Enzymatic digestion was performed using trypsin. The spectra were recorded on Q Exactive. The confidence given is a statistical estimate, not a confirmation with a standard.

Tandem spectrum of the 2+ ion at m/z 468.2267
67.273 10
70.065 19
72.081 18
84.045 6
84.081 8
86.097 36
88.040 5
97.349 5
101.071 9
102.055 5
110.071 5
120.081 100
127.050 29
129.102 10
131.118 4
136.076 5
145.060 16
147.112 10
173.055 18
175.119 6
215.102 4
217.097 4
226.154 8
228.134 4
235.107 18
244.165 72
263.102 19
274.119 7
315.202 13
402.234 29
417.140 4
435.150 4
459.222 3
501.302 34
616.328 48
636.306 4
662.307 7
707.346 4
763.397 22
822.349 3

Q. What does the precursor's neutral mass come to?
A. A neutral mass of 934.439 Da follows from (m/z − 1.00728) × 2.

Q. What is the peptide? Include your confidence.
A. GDFDVSAPK, probability 99%

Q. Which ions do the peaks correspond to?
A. F immonium = 120.081 | y2 = 244.165 | y6 = 616.328 | y5 = 501.302 | y4 = 402.234 | y7 = 763.397 | internal-DF = 263.102 | P immonium = 70.065 | V immonium = 72.081 | internal-DF-CO = 235.107 | b2 = 173.055 | a2 = 145.060 | y3 = 315.202 | y1-H2O = 129.102 | y1 = 147.112 | K-NH3 immonium = 84.081 | y2-H2O = 226.154 | D immonium = 88.040 | b4 = 435.150 | b4-H2O = 417.140 | internal-DV = 215.102 | precursor-H2O++ = 459.222

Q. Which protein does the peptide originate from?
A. AHNAK nucleoprotein (AHNAK, A0A8C0MJ24), residues 2576 to 2584.